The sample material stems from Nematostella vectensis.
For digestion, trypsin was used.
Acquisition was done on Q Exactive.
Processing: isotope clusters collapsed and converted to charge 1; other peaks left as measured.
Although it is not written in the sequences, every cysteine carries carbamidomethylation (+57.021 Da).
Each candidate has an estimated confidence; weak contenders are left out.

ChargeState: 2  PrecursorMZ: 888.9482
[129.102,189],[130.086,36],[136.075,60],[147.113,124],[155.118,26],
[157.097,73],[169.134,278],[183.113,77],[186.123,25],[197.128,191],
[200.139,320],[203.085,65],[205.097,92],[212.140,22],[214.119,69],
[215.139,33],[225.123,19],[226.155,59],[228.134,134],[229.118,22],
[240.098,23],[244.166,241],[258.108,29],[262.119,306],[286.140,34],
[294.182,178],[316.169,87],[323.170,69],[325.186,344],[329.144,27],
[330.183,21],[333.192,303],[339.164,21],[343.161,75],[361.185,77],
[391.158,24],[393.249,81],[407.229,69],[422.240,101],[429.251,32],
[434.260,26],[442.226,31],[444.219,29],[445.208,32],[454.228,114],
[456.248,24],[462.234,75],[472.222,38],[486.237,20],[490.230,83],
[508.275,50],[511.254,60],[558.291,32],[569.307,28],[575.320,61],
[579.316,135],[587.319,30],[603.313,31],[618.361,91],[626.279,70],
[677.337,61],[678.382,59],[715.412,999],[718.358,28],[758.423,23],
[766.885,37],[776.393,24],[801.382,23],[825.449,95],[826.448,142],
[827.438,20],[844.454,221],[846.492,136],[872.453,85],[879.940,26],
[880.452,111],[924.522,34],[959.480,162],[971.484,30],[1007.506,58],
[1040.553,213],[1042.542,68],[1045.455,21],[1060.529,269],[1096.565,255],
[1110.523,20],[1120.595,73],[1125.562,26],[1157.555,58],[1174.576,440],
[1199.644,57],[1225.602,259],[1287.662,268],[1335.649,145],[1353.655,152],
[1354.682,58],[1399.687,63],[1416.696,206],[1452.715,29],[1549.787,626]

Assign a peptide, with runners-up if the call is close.
FGGVELNTDEPPQVFK
Confidence: very high, 99%
Other contenders: n/a

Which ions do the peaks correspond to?
ion	m/z
y1	147.113
y2	294.182
y3	393.249
y5	618.361
y6	715.412
y7	844.454
y8	959.480
y9	1060.529
y10	1174.576
y11	1287.662
y12	1416.696
b2	205.097
b3	262.119
b4	361.185
b5	490.230
b6	603.313
y1-H2O	129.102
y1-NH3	130.086
y7-H2O	826.448
y7-NH3	827.438
y10-NH3	1157.555
y12-NH3	1399.687
b5-H2O	472.222
b8-NH3	801.382
b10-NH3	1045.455
a4	333.192
a5	462.234
a6	575.320
precursor-H2O^2	879.940
int(GGV)	214.119
int(GVE)	286.140
int(PPQ)	323.170
int(PQV)	325.186
int(GGVE)	343.161
int(PPQV)	422.240
int(VELN)	456.248
int(PPQVF)	569.307